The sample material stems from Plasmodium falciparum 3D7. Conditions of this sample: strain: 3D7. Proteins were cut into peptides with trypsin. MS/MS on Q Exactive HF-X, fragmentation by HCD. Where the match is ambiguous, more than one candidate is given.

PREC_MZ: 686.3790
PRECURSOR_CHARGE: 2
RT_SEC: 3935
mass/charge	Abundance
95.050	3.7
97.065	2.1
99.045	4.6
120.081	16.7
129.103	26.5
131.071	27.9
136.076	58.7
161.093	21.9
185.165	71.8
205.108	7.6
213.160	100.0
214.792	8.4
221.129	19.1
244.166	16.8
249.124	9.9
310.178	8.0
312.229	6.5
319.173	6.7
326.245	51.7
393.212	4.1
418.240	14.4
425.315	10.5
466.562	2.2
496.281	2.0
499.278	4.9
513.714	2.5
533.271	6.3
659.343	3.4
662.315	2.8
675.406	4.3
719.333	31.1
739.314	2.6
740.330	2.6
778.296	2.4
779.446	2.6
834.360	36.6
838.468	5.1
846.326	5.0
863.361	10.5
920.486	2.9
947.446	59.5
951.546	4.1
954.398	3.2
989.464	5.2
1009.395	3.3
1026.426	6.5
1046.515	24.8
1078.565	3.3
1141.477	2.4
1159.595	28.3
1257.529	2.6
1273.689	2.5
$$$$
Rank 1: IVLVLDGEDVGSR (secure)
Mods: none
Chemical formula: C59H102N16O21
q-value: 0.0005
Organism: Plasmodium falciparum
Stretches of unproven order: I1-V2, G11-R13
Matched peaks: 185.165 is a2; 213.160 is b2; 312.229 is int VLV; 319.173 is y3; 326.245 is b3; 418.240 is y4; 425.315 is b4; 533.271 is y5; 662.315 is y6; 719.333 is y7; 834.360 is y8; 947.446 is y9; 1046.515 is y10; 1159.595 is y11